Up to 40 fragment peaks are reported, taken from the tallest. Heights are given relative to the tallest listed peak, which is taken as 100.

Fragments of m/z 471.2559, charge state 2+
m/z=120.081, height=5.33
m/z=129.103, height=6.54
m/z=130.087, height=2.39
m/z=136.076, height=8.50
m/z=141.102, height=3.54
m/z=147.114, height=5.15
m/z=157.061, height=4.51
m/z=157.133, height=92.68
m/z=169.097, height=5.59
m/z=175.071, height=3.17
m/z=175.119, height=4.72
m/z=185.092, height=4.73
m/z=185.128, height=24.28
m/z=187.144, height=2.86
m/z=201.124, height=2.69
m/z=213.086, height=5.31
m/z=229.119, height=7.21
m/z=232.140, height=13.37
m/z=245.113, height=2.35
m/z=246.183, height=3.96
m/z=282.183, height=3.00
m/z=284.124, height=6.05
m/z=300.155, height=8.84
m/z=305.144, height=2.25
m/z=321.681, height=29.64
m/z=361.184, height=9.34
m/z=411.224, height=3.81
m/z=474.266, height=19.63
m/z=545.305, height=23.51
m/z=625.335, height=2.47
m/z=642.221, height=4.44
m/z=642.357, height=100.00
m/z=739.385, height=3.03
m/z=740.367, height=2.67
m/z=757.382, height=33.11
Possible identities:
- AIDPALEGR | 99%
PTMs: none; Elemental formula: C40H68N12O14; Monoisotopic mass: 940.4978 Da; Bond coverage: 7 of 8
Annotation:
141.10,int. PA-CO
157.13,a2
169.10,int. PA
175.12,y1
185.09,int. DP-CO
185.13,b2
201.12,int. ID-CO
213.09,int. DP
229.12,int. ID
232.14,y2
282.18,int. PAL
284.12,int. DPA
300.16,b3
321.68,y6^2+
361.18,y3
411.22,int. PALE
474.27,y4
545.31,y5
625.34,y6-NH3
642.36,y6
757.38,y7

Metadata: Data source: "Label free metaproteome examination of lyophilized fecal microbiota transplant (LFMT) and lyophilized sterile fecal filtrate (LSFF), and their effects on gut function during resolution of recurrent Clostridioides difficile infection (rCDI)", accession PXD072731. Sample: Homo sapiens. The peptides result from digestion with trypsin. Precursors were fragmented using HCD; instrument: Orbitrap Exploris 480.